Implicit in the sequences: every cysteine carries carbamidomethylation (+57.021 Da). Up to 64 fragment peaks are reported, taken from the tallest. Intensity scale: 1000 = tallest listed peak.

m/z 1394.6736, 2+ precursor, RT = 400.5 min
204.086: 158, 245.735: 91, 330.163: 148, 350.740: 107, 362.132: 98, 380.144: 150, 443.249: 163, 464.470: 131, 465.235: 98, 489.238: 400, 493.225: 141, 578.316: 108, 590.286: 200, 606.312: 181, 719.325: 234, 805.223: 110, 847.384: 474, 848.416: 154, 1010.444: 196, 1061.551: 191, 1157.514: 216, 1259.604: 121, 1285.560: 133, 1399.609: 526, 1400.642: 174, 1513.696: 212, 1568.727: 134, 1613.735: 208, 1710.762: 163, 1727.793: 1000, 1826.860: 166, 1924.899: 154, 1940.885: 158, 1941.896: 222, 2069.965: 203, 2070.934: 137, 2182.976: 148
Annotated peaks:
489.238  y4+
590.286  y5+
719.325  y6+
847.384  y7+
1010.444  y8+
1157.514  y9+
1285.560  y10+
1399.609  y11+
1613.735  y13+
1727.793  y14+
1826.860  y15+
1940.885  y16+
2069.965  y17+
380.144  b3+
493.225  b4+
606.312  b5+
1061.551  b9+
1710.762  y14-NH3+
362.132  b3-H2O+
1259.604  b11-NH3+
1924.899  b16-NH3+
578.316  a5+
330.163  int TDL
443.249  int TDLL
1941.896  y16+ M+1
Suggested sequence: YTDLLLENVNTLNQFYQETGQER
Estimated probability: 0.99
Chemical formula: C122H186N32O43; Calculated monoisotopic mass: 2787.3352 Da; Error: -0.9 ppm; Matched intensity: 78%; Bonds covered: 16 of 22; Order taken from the database: Y1-D3, T11-L12, G20-R23

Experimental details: Sample organism: Trichoplax sp. H2. Experimental condition: material: whole animals. Enzyme: trypsin. Fragmentation: HCD; instrument: Q Exactive.